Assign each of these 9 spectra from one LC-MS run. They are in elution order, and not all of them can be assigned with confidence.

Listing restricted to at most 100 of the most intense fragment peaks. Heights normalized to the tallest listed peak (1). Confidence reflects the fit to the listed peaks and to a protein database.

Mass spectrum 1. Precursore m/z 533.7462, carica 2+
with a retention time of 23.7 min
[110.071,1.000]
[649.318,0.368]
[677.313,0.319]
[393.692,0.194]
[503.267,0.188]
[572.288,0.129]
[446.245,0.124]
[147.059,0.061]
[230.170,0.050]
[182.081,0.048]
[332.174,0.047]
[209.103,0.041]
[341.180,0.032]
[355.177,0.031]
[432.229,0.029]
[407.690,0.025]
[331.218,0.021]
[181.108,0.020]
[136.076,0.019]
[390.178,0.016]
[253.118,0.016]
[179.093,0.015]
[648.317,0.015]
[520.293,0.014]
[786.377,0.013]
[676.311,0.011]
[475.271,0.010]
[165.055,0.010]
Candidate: [+229.1629]-TDGC[+71.0371]HAY
How sure: fairly confident
Annotation:
| m/z | ion |
|---|---|
| 110.071 | Imm-H |
| 136.076 | Imm-Y |
| 181.108 | int HA-CO |
| 182.081 | y1 |
| 209.103 | int HA |
| 230.170 | intact tag |
| 253.118 | y2 |
| 331.218 | b1 |
| 390.178 | y3 |
| 407.690 | b5(2+) |
| 446.245 | b2 |
| 475.271 | a3 |
| 503.267 | b3 |
| 649.318 | a4 |
| 677.313 | b4 |

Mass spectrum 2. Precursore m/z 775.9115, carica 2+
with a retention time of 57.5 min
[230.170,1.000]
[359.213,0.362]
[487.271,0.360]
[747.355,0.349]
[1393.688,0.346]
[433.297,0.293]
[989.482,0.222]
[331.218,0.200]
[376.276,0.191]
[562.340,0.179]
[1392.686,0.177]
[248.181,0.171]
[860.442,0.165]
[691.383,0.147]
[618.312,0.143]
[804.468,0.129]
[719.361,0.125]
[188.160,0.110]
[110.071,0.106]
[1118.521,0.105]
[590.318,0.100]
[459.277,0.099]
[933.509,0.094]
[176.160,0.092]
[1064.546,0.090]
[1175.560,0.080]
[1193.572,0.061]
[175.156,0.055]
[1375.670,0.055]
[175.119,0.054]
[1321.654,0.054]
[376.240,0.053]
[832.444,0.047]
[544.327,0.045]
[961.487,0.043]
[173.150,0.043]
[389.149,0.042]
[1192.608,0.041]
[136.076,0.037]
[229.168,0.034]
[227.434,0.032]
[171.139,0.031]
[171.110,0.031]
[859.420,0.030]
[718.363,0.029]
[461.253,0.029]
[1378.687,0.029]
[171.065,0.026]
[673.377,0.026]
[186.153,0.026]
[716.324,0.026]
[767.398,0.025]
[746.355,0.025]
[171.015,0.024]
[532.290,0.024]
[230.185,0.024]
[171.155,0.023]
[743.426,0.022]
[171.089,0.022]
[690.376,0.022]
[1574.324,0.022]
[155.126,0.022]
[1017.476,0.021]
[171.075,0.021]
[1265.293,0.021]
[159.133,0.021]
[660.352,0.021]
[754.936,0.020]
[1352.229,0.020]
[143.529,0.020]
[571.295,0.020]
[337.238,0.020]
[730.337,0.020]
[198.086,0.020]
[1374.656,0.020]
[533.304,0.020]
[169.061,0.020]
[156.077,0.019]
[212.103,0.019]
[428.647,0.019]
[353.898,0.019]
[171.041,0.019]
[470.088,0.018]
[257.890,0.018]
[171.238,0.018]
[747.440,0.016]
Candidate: [TMT6plex]-EQMELEEGK[TMT6plex]
How sure: confident
Annotation:
| m/z | ion |
|---|---|
| 230.170 | intact tag |
| 331.218 | a1 |
| 359.213 | b1 |
| 376.276 | y1 |
| 389.149 | int QME |
| 433.297 | y2 |
| 459.277 | a2 |
| 487.271 | b2 |
| 544.327 | y3-H2O |
| 562.340 | y3 |
| 590.318 | a3 |
| 618.312 | b3 |
| 673.377 | y4-H2O |
| 691.383 | y4 |
| 719.361 | a4 |
| 747.355 | b4 |
| 767.398 | precursor-NH3(2+) |
| 804.468 | y5 |
| 832.444 | a5 |
| 860.442 | b5 |
| 933.509 | y6 |
| 961.487 | a6 |
| 989.482 | b6 |
| 1064.546 | y7 |
| 1118.521 | b7 |
| 1192.608 | y8 |

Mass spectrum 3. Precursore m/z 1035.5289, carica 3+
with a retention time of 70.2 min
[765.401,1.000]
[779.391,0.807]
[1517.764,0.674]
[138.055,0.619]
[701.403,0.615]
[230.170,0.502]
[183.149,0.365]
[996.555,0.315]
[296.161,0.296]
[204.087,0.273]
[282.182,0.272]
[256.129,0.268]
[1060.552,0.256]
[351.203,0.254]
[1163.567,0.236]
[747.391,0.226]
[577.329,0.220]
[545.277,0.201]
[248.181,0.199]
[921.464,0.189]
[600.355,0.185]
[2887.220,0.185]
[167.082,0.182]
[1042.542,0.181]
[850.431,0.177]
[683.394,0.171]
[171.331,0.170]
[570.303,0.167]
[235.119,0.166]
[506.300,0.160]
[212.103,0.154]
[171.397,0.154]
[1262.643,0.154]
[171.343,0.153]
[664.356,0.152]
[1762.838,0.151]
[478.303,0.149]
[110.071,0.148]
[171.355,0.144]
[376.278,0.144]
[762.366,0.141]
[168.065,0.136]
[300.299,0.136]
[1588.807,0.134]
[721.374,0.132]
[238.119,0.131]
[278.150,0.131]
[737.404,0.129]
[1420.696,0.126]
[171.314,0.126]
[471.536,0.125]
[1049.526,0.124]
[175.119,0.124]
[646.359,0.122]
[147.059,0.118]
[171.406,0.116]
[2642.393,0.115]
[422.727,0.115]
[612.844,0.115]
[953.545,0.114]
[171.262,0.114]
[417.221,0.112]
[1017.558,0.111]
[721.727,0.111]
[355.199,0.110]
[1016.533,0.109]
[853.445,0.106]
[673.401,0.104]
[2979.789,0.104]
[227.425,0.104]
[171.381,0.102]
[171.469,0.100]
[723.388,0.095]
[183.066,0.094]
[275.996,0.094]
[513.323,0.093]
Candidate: [+229.1629]-M[+15.9949]LSSTPPTPIAC[+71.0371]APSAVNQAAPHQQNR isolated at M+1
How sure: fairly confident
Annotation:
| m/z | ion |
|---|---|
| 110.071 | Imm-H |
| 175.119 | y1 |
| 230.170 | intact tag |
| 238.119 | int APS-H2O |
| 256.129 | int APS |
| 278.150 | int TPP-H2O |
| 282.182 | int PIA |
| 296.161 | int TPP |
| 355.199 | int PSAV |
| 417.221 | y3 |
| 506.300 | int PPTPI |
| 513.323 | b3-CH4SO |
| 545.277 | y4 |
| 577.329 | b3 |
| 600.355 | b4-CH4SO |
| 664.356 | b4 |
| 701.403 | b5-CH4SO |
| 737.404 | a5 |
| 747.391 | b5-H2O |
| 762.366 | y6-NH3 |
| 765.401 | b5 |
| 779.391 | y6 |
| 850.431 | y7 |
| 921.464 | y8 |
| 996.555 | b8-CH4SO |
| 1042.542 | b8-H2O |
| 1049.526 | y9 |
| 1060.552 | b8 |
| 1163.567 | y10 |
| 1262.643 | y11 |
| 1420.696 | y13 |
| 1517.764 | y14 |
| 1588.807 | y15 |
| 1762.838 | y16 |

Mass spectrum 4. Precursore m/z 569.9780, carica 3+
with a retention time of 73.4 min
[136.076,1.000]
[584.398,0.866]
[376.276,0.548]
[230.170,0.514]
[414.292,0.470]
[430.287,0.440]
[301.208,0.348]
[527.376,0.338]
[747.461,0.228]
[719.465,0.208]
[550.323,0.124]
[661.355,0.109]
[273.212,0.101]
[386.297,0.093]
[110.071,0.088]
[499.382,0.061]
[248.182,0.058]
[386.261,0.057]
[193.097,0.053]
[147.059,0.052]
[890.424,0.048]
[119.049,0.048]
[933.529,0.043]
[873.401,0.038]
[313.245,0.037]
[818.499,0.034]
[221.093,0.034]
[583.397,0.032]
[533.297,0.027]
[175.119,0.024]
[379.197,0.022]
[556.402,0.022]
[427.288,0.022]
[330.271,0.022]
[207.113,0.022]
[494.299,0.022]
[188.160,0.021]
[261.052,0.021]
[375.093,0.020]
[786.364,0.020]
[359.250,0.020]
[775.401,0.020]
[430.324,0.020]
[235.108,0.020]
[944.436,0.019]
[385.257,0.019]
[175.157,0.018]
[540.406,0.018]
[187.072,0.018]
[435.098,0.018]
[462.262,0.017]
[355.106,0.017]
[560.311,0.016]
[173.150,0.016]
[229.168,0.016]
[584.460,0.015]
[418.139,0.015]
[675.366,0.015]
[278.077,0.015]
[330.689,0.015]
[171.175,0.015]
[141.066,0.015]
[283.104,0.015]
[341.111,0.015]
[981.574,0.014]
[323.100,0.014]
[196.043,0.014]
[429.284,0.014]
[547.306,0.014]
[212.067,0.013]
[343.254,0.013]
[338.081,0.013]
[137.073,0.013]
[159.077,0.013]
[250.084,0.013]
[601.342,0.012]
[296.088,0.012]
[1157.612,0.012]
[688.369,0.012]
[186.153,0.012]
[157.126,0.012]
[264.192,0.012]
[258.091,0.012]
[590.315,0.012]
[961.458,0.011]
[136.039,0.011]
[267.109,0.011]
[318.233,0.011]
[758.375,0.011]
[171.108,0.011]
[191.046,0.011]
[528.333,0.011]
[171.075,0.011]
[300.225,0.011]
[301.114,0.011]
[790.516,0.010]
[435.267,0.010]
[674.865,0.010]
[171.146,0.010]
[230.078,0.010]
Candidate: [+229.1629]-ALLGYADN[-17.0265]QC[+71.0371]K[+229.1629]
How sure: doubtful
Not ruled out: [+229.1629]-ALLGYADNQ[-17.0265]C[+71.0371]K[+229.1629] (doubtful)
Localization is not certain.
Annotation (top candidate):
| m/z | ion |
|---|---|
| 136.076 | Imm-Y |
| 159.077 | int AD-CO |
| 187.072 | int AD |
| 193.097 | int GY-CO |
| 207.113 | int YA-CO |
| 221.093 | int GY |
| 230.170 | intact tag |
| 235.108 | int YA |
| 273.212 | a1 |
| 301.208 | b1 |
| 341.111 | int DN[-17.0265]Q |
| 359.250 | y1-NH3 |
| 376.276 | y1 |
| 386.297 | a2 |
| 414.292 | b2 |
| 499.382 | a3 |
| 527.376 | b3 |
| 533.297 | y2-NH3 |
| 550.323 | y2 |
| 556.402 | a4 |
| 584.398 | b4 |
| 661.355 | y3-NH3 |
| 719.465 | a5 |
| 747.461 | b5 |
| 758.375 | y4-NH3 |
| 775.401 | y4 |
| 818.499 | b6 |
| 873.401 | y5-NH3 |
| 890.424 | y5 |
| 933.529 | b7 |
| 944.436 | y6-NH3 |
| 961.458 | y6 |

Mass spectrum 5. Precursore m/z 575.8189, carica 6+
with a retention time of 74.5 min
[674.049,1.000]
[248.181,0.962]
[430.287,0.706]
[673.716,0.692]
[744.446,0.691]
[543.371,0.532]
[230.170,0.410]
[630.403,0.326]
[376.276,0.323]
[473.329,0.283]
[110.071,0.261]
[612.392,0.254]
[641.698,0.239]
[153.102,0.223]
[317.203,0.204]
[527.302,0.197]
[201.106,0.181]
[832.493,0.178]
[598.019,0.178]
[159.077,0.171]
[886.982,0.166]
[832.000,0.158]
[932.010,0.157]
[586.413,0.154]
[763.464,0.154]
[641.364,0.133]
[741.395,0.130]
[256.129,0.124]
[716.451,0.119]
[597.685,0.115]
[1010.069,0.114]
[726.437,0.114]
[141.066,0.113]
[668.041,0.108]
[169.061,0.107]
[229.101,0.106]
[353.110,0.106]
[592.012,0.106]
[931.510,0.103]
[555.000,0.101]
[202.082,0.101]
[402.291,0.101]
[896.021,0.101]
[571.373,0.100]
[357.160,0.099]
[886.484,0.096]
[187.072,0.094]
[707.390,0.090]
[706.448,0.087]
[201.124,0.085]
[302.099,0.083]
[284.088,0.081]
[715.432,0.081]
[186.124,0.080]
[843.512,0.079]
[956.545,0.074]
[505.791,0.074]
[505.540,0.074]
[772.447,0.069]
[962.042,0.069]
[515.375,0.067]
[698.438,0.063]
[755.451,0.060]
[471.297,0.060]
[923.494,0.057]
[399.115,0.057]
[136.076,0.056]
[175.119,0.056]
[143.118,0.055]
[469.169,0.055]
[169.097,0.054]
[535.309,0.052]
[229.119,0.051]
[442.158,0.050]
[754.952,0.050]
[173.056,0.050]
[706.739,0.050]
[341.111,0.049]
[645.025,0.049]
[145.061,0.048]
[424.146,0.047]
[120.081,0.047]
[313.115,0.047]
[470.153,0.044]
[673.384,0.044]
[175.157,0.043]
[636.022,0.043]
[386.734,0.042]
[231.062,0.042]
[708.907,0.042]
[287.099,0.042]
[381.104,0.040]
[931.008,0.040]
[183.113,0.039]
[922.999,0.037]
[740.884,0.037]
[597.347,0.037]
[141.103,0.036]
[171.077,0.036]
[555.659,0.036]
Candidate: [TMT6plex]-SLLSNVEGDNAVPM[Oxidation]QHNNRPTQPLK[TMT6plex]GR isolated at M+3
How sure: leaning
Annotation:
| m/z | ion |
|---|---|
| 110.071 | Imm-H |
| 175.119 | y1 |
| 230.170 | intact tag |
| 284.088 | int EGD-H2O |
| 287.099 | int GDN |
| 302.099 | int EGD |
| 317.203 | b1 |
| 402.291 | a2 |
| 430.287 | b2 |
| 515.375 | a3 |
| 543.371 | b3 |
| 612.392 | b4-H2O |
| 630.403 | b4 |
| 716.451 | a5 |
| 726.437 | b5-H2O |
| 744.446 | b5 |
| 755.451 | y11(2+) |
| 843.512 | b6 |

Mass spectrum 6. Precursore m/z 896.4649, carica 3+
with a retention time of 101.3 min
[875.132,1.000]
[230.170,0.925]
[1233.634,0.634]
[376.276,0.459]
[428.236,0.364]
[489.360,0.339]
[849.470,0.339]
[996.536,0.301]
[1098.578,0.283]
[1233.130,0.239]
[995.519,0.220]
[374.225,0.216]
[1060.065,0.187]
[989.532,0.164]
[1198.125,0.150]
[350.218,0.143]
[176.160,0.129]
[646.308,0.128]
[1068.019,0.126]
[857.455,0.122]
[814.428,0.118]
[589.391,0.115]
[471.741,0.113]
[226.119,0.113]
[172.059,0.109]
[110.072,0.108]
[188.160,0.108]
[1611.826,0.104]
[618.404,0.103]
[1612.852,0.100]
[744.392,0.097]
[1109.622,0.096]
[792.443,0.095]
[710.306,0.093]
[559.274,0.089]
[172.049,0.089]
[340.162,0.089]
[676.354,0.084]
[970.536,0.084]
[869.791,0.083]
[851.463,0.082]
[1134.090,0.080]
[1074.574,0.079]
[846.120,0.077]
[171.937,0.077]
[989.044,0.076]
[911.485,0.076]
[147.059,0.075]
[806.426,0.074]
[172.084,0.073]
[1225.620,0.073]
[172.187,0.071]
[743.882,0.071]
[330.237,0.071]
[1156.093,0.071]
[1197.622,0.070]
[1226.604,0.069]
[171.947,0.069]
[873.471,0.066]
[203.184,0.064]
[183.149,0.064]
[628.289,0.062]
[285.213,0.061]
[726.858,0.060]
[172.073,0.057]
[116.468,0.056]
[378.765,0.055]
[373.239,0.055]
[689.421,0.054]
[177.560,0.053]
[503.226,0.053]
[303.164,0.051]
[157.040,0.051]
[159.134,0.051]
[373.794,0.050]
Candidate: [+229.1629]-M[+15.9949]DMSPLRPQNYLFGC[+71.0371]ELK[+229.1629]
How sure: fairly confident
Annotation:
| m/z | ion |
|---|---|
| 230.170 | intact tag |
| 340.162 | int PQN |
| 376.276 | y1 |
| 428.236 | b2-CH4SO |
| 489.360 | y2 |
| 503.226 | int PQNY |
| 559.274 | b3-CH4SO |
| 618.404 | y3 |
| 646.308 | b4-CH4SO |
| 710.306 | b4 |
| 792.443 | y4 |
| 806.426 | y11(2+) |
| 849.470 | y5 |
| 875.132 | precursor-CH4SO(3+) |
| 989.532 | y14(2+) |
| 996.536 | y6 |
| 1098.578 | y16(2+) |
| 1109.622 | y7 |
| 1156.093 | y17(2+) |
| 1611.826 | y11 |

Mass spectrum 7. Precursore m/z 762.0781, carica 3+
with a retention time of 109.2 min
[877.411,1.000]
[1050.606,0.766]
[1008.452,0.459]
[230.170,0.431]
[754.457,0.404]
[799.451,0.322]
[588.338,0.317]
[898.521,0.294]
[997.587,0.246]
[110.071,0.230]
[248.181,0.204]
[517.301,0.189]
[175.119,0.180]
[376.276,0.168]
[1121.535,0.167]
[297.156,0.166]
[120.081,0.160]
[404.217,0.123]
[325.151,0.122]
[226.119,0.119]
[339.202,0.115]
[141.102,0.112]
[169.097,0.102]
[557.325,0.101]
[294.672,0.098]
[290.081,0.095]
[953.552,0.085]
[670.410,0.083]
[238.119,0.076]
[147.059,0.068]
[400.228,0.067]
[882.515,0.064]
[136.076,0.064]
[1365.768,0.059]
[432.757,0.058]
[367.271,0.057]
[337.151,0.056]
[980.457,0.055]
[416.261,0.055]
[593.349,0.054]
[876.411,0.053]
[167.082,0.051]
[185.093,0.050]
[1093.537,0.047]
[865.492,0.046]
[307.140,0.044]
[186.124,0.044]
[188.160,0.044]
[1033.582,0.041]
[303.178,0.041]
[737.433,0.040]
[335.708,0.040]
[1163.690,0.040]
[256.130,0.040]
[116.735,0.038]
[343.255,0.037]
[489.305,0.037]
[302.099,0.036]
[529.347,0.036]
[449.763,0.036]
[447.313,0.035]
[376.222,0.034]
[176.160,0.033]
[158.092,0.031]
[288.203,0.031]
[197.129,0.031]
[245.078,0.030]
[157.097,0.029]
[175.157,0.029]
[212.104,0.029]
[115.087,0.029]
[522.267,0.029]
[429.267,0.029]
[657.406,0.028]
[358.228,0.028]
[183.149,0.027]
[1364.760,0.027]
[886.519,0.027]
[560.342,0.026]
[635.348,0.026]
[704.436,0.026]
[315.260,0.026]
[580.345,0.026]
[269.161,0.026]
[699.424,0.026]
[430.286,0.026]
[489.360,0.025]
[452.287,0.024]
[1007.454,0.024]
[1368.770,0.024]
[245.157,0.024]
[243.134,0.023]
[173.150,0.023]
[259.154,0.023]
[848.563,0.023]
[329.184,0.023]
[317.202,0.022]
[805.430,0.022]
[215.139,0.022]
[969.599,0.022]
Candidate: [+229.1629]-C[+71.0371]LAC[+71.0371]DMLIPAQPQLLQR
How sure: fairly confident
Annotation:
| m/z | ion |
|---|---|
| 141.102 | int PA-CO |
| 158.092 | y1-NH3 |
| 169.097 | int PA |
| 175.119 | y1 |
| 226.119 | int QP |
| 230.170 | intact tag |
| 290.081 | int C[+71.0371]D |
| 297.156 | int PAQ |
| 303.178 | y2 |
| 339.202 | int PQL |
| 376.222 | a1 |
| 404.217 | b1 |
| 416.261 | y3 |
| 452.287 | int PQLL |
| 489.305 | a2 |
| 517.301 | b2 |
| 522.267 | int PAQPQ |
| 529.347 | y4 |
| 560.342 | a3 |
| 580.345 | int PQLLQ |
| 588.338 | b3 |
| 635.348 | int PAQPQL |
| 657.406 | y5 |
| 737.433 | y6-NH3 |
| 754.457 | y6 |
| 865.492 | y7-NH3 |
| 877.411 | b5 |
| 882.515 | y7 |
| 953.552 | y8 |
| 980.457 | a6 |
| 1008.452 | b6 |
| 1033.582 | y9-NH3 |
| 1050.606 | y9 |
| 1093.537 | a7 |
| 1121.535 | b7 |
| 1163.690 | y10 |

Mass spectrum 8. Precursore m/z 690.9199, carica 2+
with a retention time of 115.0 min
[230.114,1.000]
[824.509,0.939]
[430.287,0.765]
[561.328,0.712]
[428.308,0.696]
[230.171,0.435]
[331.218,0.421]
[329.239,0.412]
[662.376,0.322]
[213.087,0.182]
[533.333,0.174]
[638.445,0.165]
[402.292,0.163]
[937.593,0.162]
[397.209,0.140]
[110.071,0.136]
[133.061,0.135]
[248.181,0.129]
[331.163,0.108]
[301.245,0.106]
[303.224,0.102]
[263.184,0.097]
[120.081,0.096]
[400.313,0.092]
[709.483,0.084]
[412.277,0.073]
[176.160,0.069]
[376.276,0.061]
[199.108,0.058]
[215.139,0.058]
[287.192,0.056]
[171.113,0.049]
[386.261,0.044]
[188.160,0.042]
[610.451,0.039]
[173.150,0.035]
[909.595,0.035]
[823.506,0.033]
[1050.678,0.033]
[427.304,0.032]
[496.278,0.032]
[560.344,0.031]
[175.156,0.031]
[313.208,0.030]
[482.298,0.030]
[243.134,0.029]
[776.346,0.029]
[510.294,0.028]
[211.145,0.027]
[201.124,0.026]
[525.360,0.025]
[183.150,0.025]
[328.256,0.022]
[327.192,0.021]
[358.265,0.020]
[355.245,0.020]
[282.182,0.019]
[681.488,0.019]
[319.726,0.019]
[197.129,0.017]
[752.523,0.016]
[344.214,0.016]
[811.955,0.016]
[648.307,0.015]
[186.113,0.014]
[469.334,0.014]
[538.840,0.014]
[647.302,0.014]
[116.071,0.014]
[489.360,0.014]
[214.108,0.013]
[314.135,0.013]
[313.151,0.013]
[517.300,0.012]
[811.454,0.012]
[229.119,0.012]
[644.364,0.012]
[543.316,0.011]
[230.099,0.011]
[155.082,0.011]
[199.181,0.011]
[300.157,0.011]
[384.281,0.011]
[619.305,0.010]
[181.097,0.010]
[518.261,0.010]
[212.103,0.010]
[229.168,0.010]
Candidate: [TMT6plex]-VVPLADIITPN
How sure: confident
Annotation:
| m/z | ion |
|---|---|
| 133.061 | y1 |
| 171.113 | int TP-CO |
| 181.097 | int TP-H2O |
| 183.150 | int PL-CO |
| 197.129 | int VP |
| 199.108 | int TP |
| 201.124 | int DI-CO |
| 211.145 | int PL |
| 212.103 | y2-H2O |
| 213.087 | y2-NH3 |
| 215.139 | int IT |
| 229.119 | int DI |
| 230.114 | y2 |
| 230.171 | intact tag |
| 282.182 | int PLA |
| 300.157 | int LAD |
| 301.245 | a1 |
| 313.151 | y3-H2O |
| 314.135 | y3-NH3 |
| 329.239 | b1 |
| 331.163 | y3 |
| 397.209 | int PLAD |
| 400.313 | a2 |
| 428.308 | b2 |
| 510.294 | int PLADI |
| 525.360 | b3 |
| 610.451 | a4 |
| 638.445 | b4 |
| 681.488 | a5 |
| 709.483 | b5 |
| 824.509 | b6 |
| 909.595 | a7 |
| 937.593 | b7 |
| 1050.678 | b8 |

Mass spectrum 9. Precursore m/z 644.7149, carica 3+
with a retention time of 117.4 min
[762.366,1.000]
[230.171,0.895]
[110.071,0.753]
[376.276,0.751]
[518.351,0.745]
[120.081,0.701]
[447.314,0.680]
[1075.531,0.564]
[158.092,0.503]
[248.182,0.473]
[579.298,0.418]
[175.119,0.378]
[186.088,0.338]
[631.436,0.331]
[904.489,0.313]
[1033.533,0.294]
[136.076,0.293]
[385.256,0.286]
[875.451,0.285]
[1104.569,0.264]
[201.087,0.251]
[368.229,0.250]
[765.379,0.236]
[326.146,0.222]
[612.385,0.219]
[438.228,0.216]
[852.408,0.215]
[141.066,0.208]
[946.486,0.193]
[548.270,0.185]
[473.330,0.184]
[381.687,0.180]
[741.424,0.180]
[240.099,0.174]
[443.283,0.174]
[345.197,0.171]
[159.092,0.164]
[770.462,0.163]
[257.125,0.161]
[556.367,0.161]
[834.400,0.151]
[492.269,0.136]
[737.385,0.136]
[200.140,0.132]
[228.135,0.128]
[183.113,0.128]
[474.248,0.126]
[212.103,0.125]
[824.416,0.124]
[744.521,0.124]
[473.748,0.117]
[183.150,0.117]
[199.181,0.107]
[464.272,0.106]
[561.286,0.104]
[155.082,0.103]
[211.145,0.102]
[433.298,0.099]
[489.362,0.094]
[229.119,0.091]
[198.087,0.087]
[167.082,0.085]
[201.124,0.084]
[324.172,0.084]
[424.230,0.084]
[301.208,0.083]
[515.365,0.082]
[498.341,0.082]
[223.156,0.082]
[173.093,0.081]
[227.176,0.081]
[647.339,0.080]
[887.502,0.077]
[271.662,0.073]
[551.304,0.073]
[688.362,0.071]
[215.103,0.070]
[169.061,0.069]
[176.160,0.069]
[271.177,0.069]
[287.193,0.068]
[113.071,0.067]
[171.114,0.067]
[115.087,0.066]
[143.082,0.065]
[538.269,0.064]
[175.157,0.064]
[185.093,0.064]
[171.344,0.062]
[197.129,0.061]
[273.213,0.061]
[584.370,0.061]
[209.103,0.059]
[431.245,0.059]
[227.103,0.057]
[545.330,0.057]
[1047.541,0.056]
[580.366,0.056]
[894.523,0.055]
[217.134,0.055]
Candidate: [+229.1629]-SGC[+71.0371]VDIAEILLAAK[+229.1629]
How sure: fairly confident
Annotation:
| m/z | ion |
|---|---|
| 230.171 | intact tag |
| 376.276 | y1 |
| 447.314 | y2 |
| 518.351 | y3 |
| 548.270 | b3 |
| 631.436 | y4 |
| 647.339 | b4 |
| 744.521 | y5 |
| 762.366 | b5 |
| 875.451 | b6 |
| 946.486 | b7 |
| 1047.541 | a8 |
| 1075.531 | b8 |

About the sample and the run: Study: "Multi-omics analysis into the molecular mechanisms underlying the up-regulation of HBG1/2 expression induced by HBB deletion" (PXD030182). The sample was prepared from Homo sapiens. Proteins were cut into peptides with trypsin. The fragmentation method was HCD, and the measurements were made on LTQ Orbitrap.